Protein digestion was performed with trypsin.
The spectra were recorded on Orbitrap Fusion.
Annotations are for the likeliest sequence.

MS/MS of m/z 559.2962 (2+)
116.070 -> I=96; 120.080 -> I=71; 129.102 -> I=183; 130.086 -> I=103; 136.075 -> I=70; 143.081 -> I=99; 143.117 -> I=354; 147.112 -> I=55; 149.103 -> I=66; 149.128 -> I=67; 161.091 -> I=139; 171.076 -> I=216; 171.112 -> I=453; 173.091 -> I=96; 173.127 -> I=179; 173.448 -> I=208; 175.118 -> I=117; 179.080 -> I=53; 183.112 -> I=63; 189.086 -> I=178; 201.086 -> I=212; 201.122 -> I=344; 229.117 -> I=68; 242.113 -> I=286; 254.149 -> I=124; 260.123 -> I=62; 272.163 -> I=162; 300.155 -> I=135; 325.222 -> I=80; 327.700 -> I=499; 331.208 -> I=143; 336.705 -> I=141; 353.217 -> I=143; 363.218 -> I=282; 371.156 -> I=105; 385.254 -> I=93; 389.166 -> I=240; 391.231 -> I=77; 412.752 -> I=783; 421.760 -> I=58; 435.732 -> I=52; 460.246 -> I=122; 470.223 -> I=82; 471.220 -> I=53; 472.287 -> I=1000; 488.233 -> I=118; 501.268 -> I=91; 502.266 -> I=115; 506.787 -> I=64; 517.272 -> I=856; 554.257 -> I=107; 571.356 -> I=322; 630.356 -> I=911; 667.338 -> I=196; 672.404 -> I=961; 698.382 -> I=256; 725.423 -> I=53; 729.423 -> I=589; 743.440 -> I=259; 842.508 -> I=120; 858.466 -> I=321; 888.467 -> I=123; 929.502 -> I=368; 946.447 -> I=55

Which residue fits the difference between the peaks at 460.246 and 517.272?
The gap equals 57.026 and corresponds to glycine (G), which has a residue mass of 57.021.

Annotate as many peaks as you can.
175.118 is y1 +R | 331.208 is y3 +GV | 460.246 is y4 +E | 517.272 is y5 +G | 630.356 is y6 +L | 729.423 is y7 +V | 858.466 is y8 +E | 929.502 is y9 +A | 189.086 is b2 +ST | 260.123 is b3 +A | 389.166 is b4 +E | 488.233 is b5 +V | 171.076 is b2-18 | 242.113 is b3-18 | 371.156 is b4-18 | 470.223 is b5-18 | 161.091 is a2 | 300.155 is int(AEV)

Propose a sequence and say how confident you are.
STAEVLGEGVR
Reliability: 0.99